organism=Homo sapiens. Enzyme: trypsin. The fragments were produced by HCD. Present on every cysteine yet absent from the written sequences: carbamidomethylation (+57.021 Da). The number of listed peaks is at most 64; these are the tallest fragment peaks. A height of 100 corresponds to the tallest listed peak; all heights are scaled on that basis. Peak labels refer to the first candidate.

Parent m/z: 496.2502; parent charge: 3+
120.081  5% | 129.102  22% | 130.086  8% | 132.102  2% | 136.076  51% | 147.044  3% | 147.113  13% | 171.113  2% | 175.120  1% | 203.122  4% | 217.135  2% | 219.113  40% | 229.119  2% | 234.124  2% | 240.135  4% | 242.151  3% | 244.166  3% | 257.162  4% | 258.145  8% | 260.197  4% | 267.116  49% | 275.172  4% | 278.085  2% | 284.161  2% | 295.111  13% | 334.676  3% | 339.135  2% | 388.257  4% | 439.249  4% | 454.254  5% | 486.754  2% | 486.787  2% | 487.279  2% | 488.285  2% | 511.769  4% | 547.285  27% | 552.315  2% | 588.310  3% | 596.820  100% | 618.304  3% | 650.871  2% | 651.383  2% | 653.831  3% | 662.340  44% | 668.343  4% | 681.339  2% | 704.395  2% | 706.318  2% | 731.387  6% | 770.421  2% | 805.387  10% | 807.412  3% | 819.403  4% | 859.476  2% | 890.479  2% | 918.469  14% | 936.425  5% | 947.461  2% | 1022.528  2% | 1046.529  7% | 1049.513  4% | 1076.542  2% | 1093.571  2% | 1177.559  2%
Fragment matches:
ion	m/z
y1	147.113
y2	275.172
y3	388.257
y7++	454.254
y8	1022.528
y8++	511.769
y9	1093.571
y9++	547.285
y10++	596.820
y11++	662.340
b2	295.111
y1-H2O	129.102
y1-NH3	130.086
y2-H2O	257.162
y2-NH3	258.145
y7-NH3	890.479
y9-NH3	1076.542
y10-NH3++	588.310
y11-NH3++	653.831
a2	267.116
internal-VA	171.113
internal-LQ	242.151
imm. F	120.081
imm. Y	136.076
Proposed peptide: YMVADRFSELQK [confident]
Chemical formula: C66H103N17O20S
Theoretical neutral mass: 1485.7286 Da
Mass error: +0.1 ppm
Matched intensity: 69%
Bond coverage: 8 of 11
Protein match: Serine/threonine-protein phosphatase 2A 65 kDa regulatory subunit A beta isoform (PPP2R1B, P30154)
Species: Homo sapiens